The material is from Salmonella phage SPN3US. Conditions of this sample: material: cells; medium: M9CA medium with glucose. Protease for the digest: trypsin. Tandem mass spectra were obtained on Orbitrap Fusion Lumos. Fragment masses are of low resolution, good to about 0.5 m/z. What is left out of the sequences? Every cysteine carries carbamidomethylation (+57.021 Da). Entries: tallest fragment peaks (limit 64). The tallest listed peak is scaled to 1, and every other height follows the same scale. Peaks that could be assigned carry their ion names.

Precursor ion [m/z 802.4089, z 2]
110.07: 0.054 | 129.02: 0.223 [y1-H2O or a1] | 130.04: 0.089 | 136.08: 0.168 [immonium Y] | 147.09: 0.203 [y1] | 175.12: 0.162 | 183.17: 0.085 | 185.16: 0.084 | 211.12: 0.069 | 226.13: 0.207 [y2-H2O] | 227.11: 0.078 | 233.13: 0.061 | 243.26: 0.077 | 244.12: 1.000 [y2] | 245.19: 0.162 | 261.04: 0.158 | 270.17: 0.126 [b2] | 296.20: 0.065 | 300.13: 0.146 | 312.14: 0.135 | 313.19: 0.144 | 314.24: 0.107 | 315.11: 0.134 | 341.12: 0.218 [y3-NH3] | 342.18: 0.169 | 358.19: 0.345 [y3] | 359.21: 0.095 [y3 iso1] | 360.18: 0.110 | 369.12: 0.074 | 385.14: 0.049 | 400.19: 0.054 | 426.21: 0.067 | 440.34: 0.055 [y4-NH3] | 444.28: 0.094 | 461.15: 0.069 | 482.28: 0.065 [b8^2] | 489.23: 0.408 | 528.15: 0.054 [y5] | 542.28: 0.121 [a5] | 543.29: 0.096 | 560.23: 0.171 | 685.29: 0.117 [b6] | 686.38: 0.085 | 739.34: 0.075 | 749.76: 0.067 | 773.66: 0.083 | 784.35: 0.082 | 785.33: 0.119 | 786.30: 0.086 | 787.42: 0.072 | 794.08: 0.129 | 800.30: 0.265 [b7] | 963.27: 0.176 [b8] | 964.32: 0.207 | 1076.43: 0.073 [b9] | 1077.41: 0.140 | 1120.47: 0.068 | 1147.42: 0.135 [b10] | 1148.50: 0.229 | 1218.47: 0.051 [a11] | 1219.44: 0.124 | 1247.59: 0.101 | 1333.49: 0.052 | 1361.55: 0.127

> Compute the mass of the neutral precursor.
Mass (neutral) 1602.803 Da, computed as (m/z − 1.00728) × 2.

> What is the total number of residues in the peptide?
Its length is 14 residues.

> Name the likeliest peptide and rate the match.
#1 RLENGDDYLAVNPK | 0.99